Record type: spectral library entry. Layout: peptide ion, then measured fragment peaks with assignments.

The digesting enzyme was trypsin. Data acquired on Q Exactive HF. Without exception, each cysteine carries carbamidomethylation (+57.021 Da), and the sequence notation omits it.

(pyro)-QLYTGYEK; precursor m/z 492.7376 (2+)
120.081	10	?
129.102	23	y1-H2O
130.086	7	y1-NH3
136.075	100	imm(Y)
140.143	3	?
147.112	14	y1
157.133	3	?
174.160	4	?
175.119	4	?
192.102	4	?
193.097	4	GY-CO internal
197.128	20	a2
221.092	3	GY internal
225.123	3	b2
237.123	8	YT-CO internal
240.134	3	?
247.107	2	YT-H2O internal
250.017	2	?
250.141	8	?
258.144	15	y2-H2O
263.136	2	?
265.118	9	YT internal
266.012	4	?
266.136	4	?
276.155	11	y2
293.112	3	YE internal
322.139	6	YTG internal
360.191	3	a3
371.673	4	y6-H2O^2
376.727	3	?
380.678	3	y6^2
388.186	3	b3
388.727	2	?
390.725	4	?
399.730	3	?
407.229	3	?
413.727	6	?
433.726	4	?
435.135	5	?
439.219	5	y3
443.233	3	?
451.182	3	TGYE internal
456.727	2	?
465.732	3	?
471.223	4	b4-H2O
474.339	4	?
475.327	2	?
475.362	3	?
483.731	6	precursor-H2O^2
483.784	3	?
489.235	5	b4
496.239	46	y4
501.228	2	?
503.318	3	?
528.246	6	b5-H2O
579.276	3	y5-H2O
586.367	4	?
597.286	47	y5
607.269	5	?
650.383	5	?
664.294	3	?
742.339	6	y6-H2O
760.350	12	y6
827.510	2	?
Estimated probability: 0.99

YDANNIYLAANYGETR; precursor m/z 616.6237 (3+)
136.075	100	imm(Y)
143.081	4	AA internal
157.133	4	LA-CO internal
158.092	4	y1-NH3
175.119	10	y1
185.128	5	LA internal
186.087	9	AN internal
229.093	5	NN internal
233.092	7	?
249.159	11	IY-CO internal
250.118	8	?
251.102	7	a2
257.124	5	AAN internal
259.139	5	y2-NH3
276.166	35	y2
277.154	8	IY internal
279.097	13	b2
300.130	8	ANN internal
332.157	4	?
342.176	6	NNI internal
346.156	4	?
348.191	4	YLA internal
350.134	4	b3
353.145	4	?
405.208	8	y3
413.213	7	ANNI internal
415.156	5	DANN internal
427.687	7	?
445.203	3	y4-NH3
462.230	65	y4
464.176	5	b4
484.228	4	?
528.240	9	?
533.198	4	?
544.165	4	?
559.250	3	?
561.192	11	b5-NH3
578.219	21	b5
625.293	42	y5
629.255	5	?
646.282	10	?
657.250	9	?
663.308	5	a6
674.276	18	b6-NH3
691.303	31	b6
706.343	4	?
722.309	15	y6-NH3
739.335	62	y6
750.304	6	?
793.346	16	y7-NH3
809.345	5	?
810.372	59	y7
820.312	6	?
821.336	4	?
837.339	18	b7-NH3
854.366	20	b7
864.383	18	y8-NH3
881.409	64	y8
950.423	6	b8-NH3
967.450	7	b8
977.466	8	y9-NH3
994.493	29	y9
1140.530	5	y10-NH3
1157.556	15	y10
Estimated probability: 0.99

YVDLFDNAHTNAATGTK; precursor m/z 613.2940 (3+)
120.081	13	imm(F)
129.102	30	y1-H2O
130.086	3	y1-NH3
136.075	95	imm(Y)
147.113	11	y1
174.160	15	?
175.119	5	?
201.123	17	DL-CO internal
217.082	4	?
229.118	11	DL internal
235.144	100	a2
250.018	7	?
251.102	8	?
263.139	22	b2
271.140	4	?
305.182	9	y3
376.186	4	DLF internal
378.165	21	b3
384.003	7	?
398.170	11	?
402.997	6	?
406.229	8	y4
441.724	3	y9-H2O^2
450.729	4	y9^2
477.268	4	y5
509.275	3	?
543.268	10	y11^2
548.301	3	y6
574.293	5	?
577.274	15	?
582.219	5	?
588.310	5	?
591.221	13	?
592.273	4	y12-NH3^2
595.284	13	?
596.317	7	?
600.783	13	y12^2
604.736	4	?
649.366	5	?
662.344	7	y7
665.311	11	y13-H2O^2
670.386	20	?
674.315	38	y13^2
676.294	5	?
713.364	19	?
730.859	11	y14^2
763.393	16	y8
766.377	12	?
771.355	7	?
779.367	13	y15-H2O^2
779.863	14	y15-NH3^2
786.371	7	?
788.371	64	y15^2
837.903	10	y16^2
840.492	4	?
842.449	5	?
895.420	4	?
900.449	20	y9
955.520	6	?
956.497	6	?
971.488	11	y10
1085.530	5	y11
1200.557	9	y12
1347.634	6	y13
Estimated probability: 0.99